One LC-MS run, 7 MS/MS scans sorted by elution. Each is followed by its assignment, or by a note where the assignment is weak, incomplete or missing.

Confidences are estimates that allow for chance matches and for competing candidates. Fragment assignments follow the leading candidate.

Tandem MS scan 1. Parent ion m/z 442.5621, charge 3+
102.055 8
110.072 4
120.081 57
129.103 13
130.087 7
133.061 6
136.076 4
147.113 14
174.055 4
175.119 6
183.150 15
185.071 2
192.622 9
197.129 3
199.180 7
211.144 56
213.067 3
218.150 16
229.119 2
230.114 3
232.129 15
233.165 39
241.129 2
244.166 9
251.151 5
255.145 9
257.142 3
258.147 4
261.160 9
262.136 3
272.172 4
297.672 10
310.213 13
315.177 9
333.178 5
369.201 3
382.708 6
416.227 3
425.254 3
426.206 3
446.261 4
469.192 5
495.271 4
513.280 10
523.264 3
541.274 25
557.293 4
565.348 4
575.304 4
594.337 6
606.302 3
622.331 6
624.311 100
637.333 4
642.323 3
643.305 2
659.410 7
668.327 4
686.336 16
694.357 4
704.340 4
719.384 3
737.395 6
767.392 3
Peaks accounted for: y1 +K (147.11), y2 +A (218.15), y3 +D (333.18), y4 +L (446.26), y5 +E (575.30), y6 +E[-18.0106] (686.34), b3 +TRG (315.18), b5 +PE (541.27), y1-H2O (129.10), y1-NH3 (130.09), y5-H2O (557.29), y6-H2O (668.33), y7-H2O (767.39), b2-NH3 (241.13), b5-H2O (523.26), b5-H2O^2 (262.14), b6-H2O (622.33), a5 (513.28), imm. E (102.06)
Peptide: TRGPEVE[-18.0106]ELDAK (confidence 0.75); alternatively TRGPEVEE[-18.0106]LDAK (confidence 0.10); alternatively anything else (confidence 0.15)
These differ only in where the modification sits.
Protein's organism: Gallus gallus
Precursor neutral mass: 1324.664 Da

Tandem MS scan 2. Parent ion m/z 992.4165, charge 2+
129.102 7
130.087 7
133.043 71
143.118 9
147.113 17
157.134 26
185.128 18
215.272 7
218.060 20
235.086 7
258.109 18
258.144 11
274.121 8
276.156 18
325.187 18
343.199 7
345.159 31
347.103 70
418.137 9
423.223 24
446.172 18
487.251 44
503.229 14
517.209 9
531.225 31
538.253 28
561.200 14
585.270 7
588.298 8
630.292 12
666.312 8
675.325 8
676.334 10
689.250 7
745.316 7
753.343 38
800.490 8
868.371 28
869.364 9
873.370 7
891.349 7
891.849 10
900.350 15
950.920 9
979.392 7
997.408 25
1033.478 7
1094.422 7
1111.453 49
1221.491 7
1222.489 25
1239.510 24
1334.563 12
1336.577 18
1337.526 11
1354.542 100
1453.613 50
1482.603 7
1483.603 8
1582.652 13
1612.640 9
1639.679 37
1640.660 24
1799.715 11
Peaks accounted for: y1 +K (147.11), y2 +E (276.16), y3 +F (423.22), y4 +D (538.25), y5 +Q (666.31), y6 +S (753.34), y7 +D (868.37), y8 +E (997.41), y9 +N (1111.45), y10 +Q (1239.51), y11 +D (1354.54), y12 +V (1453.61), y13 +E (1582.65), y14 +G (1639.68), y15 +C[+57.0215] (1799.72), y15^2 (900.35), b2 +AL (185.13), b3 +C[+57.0215] (345.16), b5 +GE (531.23), b6 +V (630.29), b7 +D (745.32), b8 +Q (873.37), y1-H2O (129.10), y1-NH3 (130.09), y2-H2O (258.14), y8-H2O (979.39), y9-NH3 (1094.42), y10-H2O (1221.49), y10-NH3 (1222.49), y11-NH3 (1337.53), y15-H2O^2 (891.35), y15-NH3^2 (891.85), a2 (157.13), a5 (503.23), int(C[+57.0215]G) (218.06), int(LC[+57.0215]) (274.12), int(C[+57.0215]GE) (347.10), int(C[+57.0215]GEV) (446.17), imm. C(cam) (133.04)
Peptide: ALC[+57.0215]GEVDQNEDSQDFEK (confidence 0.99)
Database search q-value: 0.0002
Protein's organism: Gallus gallus
Precursor neutral mass: 1982.818 Da

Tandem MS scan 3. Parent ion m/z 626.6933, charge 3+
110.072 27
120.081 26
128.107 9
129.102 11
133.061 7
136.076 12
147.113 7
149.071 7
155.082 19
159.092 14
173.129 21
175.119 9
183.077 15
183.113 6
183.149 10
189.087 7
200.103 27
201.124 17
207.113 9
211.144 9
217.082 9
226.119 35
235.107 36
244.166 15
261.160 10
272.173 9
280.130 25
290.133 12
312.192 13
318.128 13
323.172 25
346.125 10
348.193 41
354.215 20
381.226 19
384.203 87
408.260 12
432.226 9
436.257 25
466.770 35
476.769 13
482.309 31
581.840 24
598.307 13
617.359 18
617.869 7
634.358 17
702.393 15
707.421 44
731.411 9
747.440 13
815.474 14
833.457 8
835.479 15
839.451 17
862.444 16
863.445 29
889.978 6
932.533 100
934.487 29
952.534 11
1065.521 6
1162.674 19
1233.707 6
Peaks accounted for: y1 +R (175.12), y2 +P (272.17), y4 +PI (482.31), y6 +PQ (707.42), y6^2 (354.22), y8 +GA (835.48), y9 +P (932.53), y9^2 (466.77), b2 +AQ (200.10), b9 (833.46), b2-NH3 (183.08), b3-NH3 (280.13), int(GPA) (226.12), int(PIT) (312.19), int(PQP) (323.17), int(PQPI) (436.26)
Peptide: AQPITPGPAIPGAPQPIPR (confidence 0.90)
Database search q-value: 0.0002
Protein's organism: Gallus gallus
Precursor neutral mass: 1877.058 Da

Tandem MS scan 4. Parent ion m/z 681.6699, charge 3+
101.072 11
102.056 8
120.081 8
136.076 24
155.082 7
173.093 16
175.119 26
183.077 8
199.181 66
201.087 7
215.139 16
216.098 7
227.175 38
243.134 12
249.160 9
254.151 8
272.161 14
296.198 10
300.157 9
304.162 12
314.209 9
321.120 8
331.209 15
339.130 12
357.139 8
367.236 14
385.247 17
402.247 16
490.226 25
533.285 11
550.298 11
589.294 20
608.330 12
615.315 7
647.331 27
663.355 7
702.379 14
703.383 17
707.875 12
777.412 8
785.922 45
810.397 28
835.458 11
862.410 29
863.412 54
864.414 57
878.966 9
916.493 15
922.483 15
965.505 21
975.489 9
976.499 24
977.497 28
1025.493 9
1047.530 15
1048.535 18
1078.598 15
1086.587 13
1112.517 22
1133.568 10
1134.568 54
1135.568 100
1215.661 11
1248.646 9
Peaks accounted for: y1 +R (175.12), y3 +GV (331.21), y4 +A (402.25), y5 +M (533.29), y6 +N (647.33), y7 +Y (810.40), y9 +SQ (1025.49), y10 +S (1112.52), b2 +LE (243.13), b3 +G (300.16), b6 +MLA (615.32), y16-H2O^2 (862.41), a2 (215.14), a3 (272.16), imm. Q (101.07), imm. E (102.06), imm. Y (136.08)
Peptide: LEGMLAQSVSSQYNMAGVR at M+2 (confidence 0.99)
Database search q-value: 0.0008
Protein's organism: Gallus gallus
Precursor neutral mass: 2041.988 Da (M+2 peak)

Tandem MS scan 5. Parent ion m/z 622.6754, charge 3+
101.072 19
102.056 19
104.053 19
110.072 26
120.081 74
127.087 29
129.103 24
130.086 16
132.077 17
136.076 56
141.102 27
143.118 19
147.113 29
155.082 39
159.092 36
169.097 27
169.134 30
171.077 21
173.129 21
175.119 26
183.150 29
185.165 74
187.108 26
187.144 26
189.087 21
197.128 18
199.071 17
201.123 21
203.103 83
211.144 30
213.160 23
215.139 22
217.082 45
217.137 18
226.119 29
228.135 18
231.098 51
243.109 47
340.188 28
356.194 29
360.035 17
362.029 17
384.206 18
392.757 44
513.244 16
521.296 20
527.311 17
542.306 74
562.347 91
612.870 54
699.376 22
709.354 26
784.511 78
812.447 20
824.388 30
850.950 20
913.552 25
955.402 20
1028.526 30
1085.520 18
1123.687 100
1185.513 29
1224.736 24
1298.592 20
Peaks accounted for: y1 +R (175.12), y6 (784.51), y6^2 (392.76), y7 +E (913.55), y9 +PL (1123.69), y9^2 (562.35), y10 +T (1224.74), y10^2 (612.87), b2 +TE (231.10), a2 (203.10), int(GPA) (226.12), int(PLE) (340.19), imm. E (102.06), imm. W (159.09)
Peptide: TEGPAWTPLEPK[+57.0215]LITR (confidence 0.35); alternatively anything else (confidence 0.65)
Precursor neutral mass: 1865.004 Da

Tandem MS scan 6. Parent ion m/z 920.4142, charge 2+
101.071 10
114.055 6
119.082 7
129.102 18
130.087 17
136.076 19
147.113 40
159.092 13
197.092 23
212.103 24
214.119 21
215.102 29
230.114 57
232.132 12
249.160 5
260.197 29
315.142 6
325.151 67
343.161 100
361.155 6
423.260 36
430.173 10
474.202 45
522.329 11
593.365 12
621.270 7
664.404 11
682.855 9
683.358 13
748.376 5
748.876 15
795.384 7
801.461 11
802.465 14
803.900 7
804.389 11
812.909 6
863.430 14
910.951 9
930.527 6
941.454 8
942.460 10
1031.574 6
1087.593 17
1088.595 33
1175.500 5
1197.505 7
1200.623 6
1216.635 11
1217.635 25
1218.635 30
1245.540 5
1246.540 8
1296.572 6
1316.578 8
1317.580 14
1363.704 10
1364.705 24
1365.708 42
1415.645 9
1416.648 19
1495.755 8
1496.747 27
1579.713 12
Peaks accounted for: y1 +K (147.11), y9 (1197.51), y10 +V (1296.57), b2 +WQ (315.14), b3 +D (430.17), y1-H2O (129.10), y1-NH3 (130.09), imm. Q (101.07), imm. W (159.09)
Peptide: WQDIVC[+57.0215]TC[+57.0215]DLQSWK at M+1 (confidence 0.55); alternatively NVFSDDGTTTPDNTDLK (confidence 0.05); alternatively anything else (confidence 0.40)
More than one peptide fits the precursor and some of the fragments.
Precursor neutral mass: 1838.814 Da (M+1 peak)

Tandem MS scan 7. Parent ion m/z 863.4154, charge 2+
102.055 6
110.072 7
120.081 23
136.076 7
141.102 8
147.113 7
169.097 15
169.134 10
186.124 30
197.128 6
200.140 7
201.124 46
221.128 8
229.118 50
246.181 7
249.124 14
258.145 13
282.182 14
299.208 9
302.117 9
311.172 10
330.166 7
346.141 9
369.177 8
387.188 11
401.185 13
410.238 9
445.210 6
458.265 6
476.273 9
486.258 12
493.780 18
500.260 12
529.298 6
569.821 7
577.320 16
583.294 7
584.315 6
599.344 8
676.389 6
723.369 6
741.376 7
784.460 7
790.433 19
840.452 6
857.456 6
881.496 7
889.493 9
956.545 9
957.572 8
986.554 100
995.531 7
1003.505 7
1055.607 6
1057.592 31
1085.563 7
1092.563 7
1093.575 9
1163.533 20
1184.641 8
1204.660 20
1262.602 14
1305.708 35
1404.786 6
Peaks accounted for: y9 (1003.51), y10 +C[+57.0215] (1163.53), y11 +V (1262.60), b3-H2O (346.14), b4-H2O (445.21), a1 (102.06), a2 (249.12), imm. F (120.08)
Peptide: EFSVVC[+57.0215]DNMLQGLGR at M+1 (confidence 0.60); alternatively anything else (confidence 0.40)
Precursor neutral mass: 1724.816 Da (M+1 peak)

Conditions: The sample: organism: Gallus gallus; fraction: high-pH fraction 7. For digestion, trypsin was used. Fragmentation: HCD; instrument: Q Exactive.